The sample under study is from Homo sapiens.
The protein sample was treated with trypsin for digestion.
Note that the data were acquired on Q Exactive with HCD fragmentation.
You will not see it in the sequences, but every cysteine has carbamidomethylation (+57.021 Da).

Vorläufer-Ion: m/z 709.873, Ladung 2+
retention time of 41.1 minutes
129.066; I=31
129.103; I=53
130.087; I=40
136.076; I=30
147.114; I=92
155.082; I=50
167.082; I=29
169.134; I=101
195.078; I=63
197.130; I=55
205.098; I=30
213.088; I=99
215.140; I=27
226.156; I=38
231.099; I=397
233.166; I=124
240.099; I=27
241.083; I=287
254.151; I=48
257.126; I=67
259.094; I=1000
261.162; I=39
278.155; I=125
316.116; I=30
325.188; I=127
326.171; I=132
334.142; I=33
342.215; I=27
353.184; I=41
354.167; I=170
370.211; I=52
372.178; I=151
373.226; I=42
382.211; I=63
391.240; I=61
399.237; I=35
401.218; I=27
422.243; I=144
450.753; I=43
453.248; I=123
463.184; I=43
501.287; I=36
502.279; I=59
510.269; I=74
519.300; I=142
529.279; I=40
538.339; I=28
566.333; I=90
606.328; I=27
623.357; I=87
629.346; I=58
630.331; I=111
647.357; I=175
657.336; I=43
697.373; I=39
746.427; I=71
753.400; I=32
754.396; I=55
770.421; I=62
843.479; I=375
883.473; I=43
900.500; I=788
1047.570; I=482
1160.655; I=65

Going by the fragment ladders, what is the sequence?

Precursor: m/z 709.873; charge: 2+; neutral mass: 1417.731 Da.

y ions in order from the C-terminus, measured from water plus a proton (19.018):
y1 147.114: +128.096 = K
y2 278.155: +131.041 = M
y3 391.240: +113.085 = L/I
y4 519.300: +128.060 = Q
y5 647.357: +128.057 = Q
y6 746.427: +99.070 = V
y7 843.479: +97.052 = P
y8 900.500: +57.021 = G
y9 1047.570: +147.070 = F
y10 1160.655: +113.085 = L/I
Interval from the last y ion to the full peptide (MH+): 258.08 = maybe E + E

The b series goes from the N-terminus, and its starting value is a proton (1.007):
b2 259.094: +258.087 = maybe E + E
b3 372.178: +113.084 = L/I

Reading, N- to C-terminus: (258.087 Da)LFGPVQQLMK (unresolved stretches are given as masses). Any L could be I.

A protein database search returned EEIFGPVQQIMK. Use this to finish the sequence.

The gap of 258.087 is EE, calculated 258.085.
Calculated mass 1417.728 Da; observed 1417.731 Da.

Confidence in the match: 99%
Labelled peaks: 129.103 y1-H2O, 130.087 y1-NH3, 147.114 y1, 155.082 GP internal, 169.134 PV-CO internal, 197.130 PV internal, 205.098 FG internal, 231.099 a2, 233.166 IF-CO internal, 241.083 b2-H2O, 254.151 GPV internal, 257.126 QQ internal, 259.094 b2, 261.162 IF internal, 278.155 y2, 325.188 PVQ internal, 354.167 b3-H2O, 370.211 QQI internal, 372.178 b3, 373.226 y3-H2O, 382.211 GPVQ internal, 391.240 y3, 401.218 FGPV internal, 422.243 y7^2, 450.753 y8^2, 453.248 PVQQ internal, 501.287 y4-H2O, 519.300 y4, 566.333 PVQQI internal, 630.331 y5-NH3, 647.357 y5, 697.373 PVQQIM internal, 746.427 y6, 843.479 y7, 883.473 y8-NH3, 900.500 y8, 1047.570 y9, 1160.655 y10